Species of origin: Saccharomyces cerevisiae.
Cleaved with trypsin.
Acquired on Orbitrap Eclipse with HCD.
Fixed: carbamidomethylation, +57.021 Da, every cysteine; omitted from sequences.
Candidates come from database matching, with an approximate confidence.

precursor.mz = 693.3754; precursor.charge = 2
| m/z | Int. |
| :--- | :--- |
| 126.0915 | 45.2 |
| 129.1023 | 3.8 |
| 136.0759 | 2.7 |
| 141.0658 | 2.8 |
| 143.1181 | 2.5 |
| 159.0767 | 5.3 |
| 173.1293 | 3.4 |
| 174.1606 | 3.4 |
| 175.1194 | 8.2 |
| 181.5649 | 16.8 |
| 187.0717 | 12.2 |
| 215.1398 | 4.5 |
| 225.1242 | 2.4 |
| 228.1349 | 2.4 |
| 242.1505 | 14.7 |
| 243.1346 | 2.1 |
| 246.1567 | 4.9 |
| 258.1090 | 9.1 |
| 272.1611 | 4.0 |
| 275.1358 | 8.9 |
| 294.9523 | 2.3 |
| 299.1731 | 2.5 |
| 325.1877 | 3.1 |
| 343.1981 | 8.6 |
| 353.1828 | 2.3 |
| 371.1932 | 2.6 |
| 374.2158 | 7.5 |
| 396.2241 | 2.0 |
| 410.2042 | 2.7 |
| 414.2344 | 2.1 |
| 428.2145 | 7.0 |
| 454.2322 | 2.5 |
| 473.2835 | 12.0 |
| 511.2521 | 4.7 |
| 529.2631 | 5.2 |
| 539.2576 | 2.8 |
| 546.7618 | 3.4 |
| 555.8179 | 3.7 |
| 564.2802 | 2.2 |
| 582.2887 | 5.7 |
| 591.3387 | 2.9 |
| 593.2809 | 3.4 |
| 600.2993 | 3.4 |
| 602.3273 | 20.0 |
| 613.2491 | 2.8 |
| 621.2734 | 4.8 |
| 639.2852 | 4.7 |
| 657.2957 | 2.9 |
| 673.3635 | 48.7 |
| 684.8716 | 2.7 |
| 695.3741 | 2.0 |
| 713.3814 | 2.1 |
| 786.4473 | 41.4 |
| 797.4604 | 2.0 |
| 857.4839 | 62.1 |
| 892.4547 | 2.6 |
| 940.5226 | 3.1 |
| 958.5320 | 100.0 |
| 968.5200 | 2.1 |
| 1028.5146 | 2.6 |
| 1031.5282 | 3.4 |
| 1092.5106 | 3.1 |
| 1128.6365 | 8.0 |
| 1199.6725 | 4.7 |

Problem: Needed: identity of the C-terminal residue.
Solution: R = arginine.

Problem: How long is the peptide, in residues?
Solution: 13 amino acid residues.

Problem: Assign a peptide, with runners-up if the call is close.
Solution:
  GEAK[+42.0106]TALAEVQAR (confidence 0.99)

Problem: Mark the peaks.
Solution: K(ac)-NH3 immonium (126.0915); K(ac) immonium (143.1181); a2 (159.0767); y1 (175.1194); b2 (187.0717); int(VQ) (228.1349); int(AK[+42.0106]) (242.1505); y2 (246.1567); b3 (258.1090); int(K[+42.0106]T) (272.1611); int(VQA) (299.1731); int(AK[+42.0106]T-H2O) (325.1877); int(AK[+42.0106]T) (343.1981); int(EAK[+42.0106]-H2O) (353.1828); int(EAK[+42.0106]) (371.1932); y3 (374.2158); b4-H2O (410.2042); int(AK[+42.0106]TA) (414.2344); b4 (428.2145); y4 (473.2835); b5-H2O (511.2521); b5 (529.2631); y10-H2O 2+ (555.8179); b6-H2O (582.2887); y11-H2O 2+ (591.3387); b6 (600.2993); y5 (602.3273); y6 (673.3635); b7-H2O (695.3741); b7 (713.3814); y7 (786.4473); y8 (857.4839); y9-H2O (940.5226); y9 (958.5320); y10 (1128.6365); y11 (1199.6725)

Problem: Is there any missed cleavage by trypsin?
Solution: There are none.

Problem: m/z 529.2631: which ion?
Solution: The ion b5 accounts for m/z 529.2631: the first 5 residues (GEAKT), charge 1+.

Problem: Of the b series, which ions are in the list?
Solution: b2, b3, b4, b5, b6 and b7.

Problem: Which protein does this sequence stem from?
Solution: Protein SSO1 (SSO1, P32867), residues 184 to 196; the same sequence is also encoded elsewhere (other genes: 1).